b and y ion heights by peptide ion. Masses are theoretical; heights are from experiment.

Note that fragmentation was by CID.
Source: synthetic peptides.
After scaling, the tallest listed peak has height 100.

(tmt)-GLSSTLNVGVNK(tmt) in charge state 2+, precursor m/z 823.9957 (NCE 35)
646.409	100.0% <y4>
902.514	67.0% <b7>
1001.583	64.0% <b8>
859.520	50.0% <y6>
745.477	42.0% <y5>
490.319	41.0% <y2>
675.387	33.0% <b5>
788.472	33.0% <b6>
1247.716	32.0% <y10>
972.604	29.0% <y7>
1157.673	29.0% <b10>
1058.604	26.0% <b9>
376.276	23.0% <y1>
1160.684	21.0% <y9>
400.276	19.0% <b2>
1271.716	19.0% <b11>
1073.652	18.0% <y8>
574.340	17.0% <b4>
487.308	16.0% <b3>
589.387	14.0% <y3>
287.192	11.0% <b1>
1360.800	4.0% <y11>
486.806	1.0% <y7^2>

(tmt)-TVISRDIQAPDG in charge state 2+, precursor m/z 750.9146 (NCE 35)
713.399	100.0% <b11^2>
607.359	39.0% <b9^2>
571.840	32.0% <b8^2>
451.269	16.0% <b6^2>
1213.710	15.0% <b9>
901.530	12.0% <b6>
288.119	10.0% <y3>
1071.543	8.0% <y10>
1142.673	8.0% <b8>
543.370	7.0% <b3>
1170.611	7.0% <y11>
430.286	6.0% <b2>
958.459	6.0% <y9>
655.885	5.0% <b10^2>
359.156	4.0% <y4>
1014.615	4.0% <b7>
331.218	3.0% <b1>
507.811	3.0% <b7^2>
600.299	3.0% <y6>
630.402	3.0% <b4>
585.809	1.0% <y11^2>
715.326	1.0% <y7>
871.427	1.0% <y8>

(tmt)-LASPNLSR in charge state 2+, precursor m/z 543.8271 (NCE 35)
744.400	100.0% <y7>
712.419	64.0% <b5>
501.323	51.0% <b3>
825.503	43.0% <b6>
343.254	41.0% <b1>
912.535	41.0% <b7>
673.363	36.0% <y6>
414.291	28.0% <b2>
586.331	24.0% <y5>
175.119	19.0% <y1>
245.143	7.0% <y4^2>
375.235	4.0% <y3>
262.151	3.0% <y2>
489.278	2.0% <y4>
598.376	1.0% <b4>

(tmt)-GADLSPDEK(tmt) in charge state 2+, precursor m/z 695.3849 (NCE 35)
473.256	100.0% <b3>
505.318	81.0% <y2>
917.514	79.0% <y6>
885.452	73.0% <b7>
673.372	47.0% <b5>
717.398	36.0% <y4>
586.340	23.0% <b4>
376.276	21.0% <y1>
804.430	21.0% <y5>
1014.494	13.0% <b8>
1032.541	10.0% <y7>
358.229	7.0% <b2>
620.345	6.0% <y3>
287.192	4.0% <b1>
1103.578	3.0% <y8>
359.203	2.0% <y4^2>
516.774	2.0% <y7^2>
552.293	2.0% <y8^2>
770.425	1.0% <b6>

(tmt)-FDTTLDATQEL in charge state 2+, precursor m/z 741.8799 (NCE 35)
676.315	100.0% <y6>
993.509	15.0% <b7>
1094.557	13.0% <b8>
807.445	12.0% <b5>
1222.615	10.0% <b9>
694.361	6.0% <b4>
922.472	6.0% <b6>
490.251	4.0% <y4>
389.203	3.0% <y3>
593.313	3.0% <b3>
561.288	2.0% <y5>
890.447	2.0% <y8>
261.145	1.0% <y2>
492.266	1.0% <b2>
789.399	1.0% <y7>

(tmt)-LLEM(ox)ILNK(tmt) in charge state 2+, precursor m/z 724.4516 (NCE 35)
585.381	100.0% <b3>
376.276	77.6% <y1>
490.319	70.7% <y2>
343.254	68.9% <b1>
603.403	67.2% <y3>
456.338	53.5% <b2>
716.487	50.0% <y4>
1105.649	48.3% <y7>
992.565	39.6% <y6>
845.500	36.2% <b5>
863.522	32.8% <y5>
1072.627	31.0% <b7>
958.584	25.9% <b6>
732.416	15.5% <b4>
496.786	3.4% <y6^2>
553.328	1.7% <y7^2>

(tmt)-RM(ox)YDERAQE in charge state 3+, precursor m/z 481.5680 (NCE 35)
406.202	100.0% <b4^2>
374.167	75.0% <y6^2>
632.300	50.0% <y5>

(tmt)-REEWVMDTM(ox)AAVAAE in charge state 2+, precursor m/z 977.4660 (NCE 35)
903.939	100.0% <b14^2>
783.368	61.0% <b11^2>
868.421	59.0% <b13^2>
1175.572	53.0% <b7>
832.902	46.0% <b12^2>
830.436	42.0% <b4>
588.289	22.0% <b7^2>
894.387	22.0% <y9>
747.850	19.0% <b10^2>
929.504	17.0% <b5>
712.331	12.0% <b9^2>
644.357	8.0% <b3>
1060.545	8.0% <b6>
460.240	5.0% <y5>
515.314	5.0% <b2>
531.277	5.0% <y6>
779.360	5.0% <y8>
1276.619	5.0% <b8>
638.813	3.0% <b8^2>
678.313	3.0% <y7>
1423.655	3.0% <b9>
1494.692	3.0% <b10>
1565.729	3.0% <b11>
1735.834	3.0% <b13>
386.271	2.0% <b1>
389.203	2.0% <y4>
1664.797	2.0% <b12>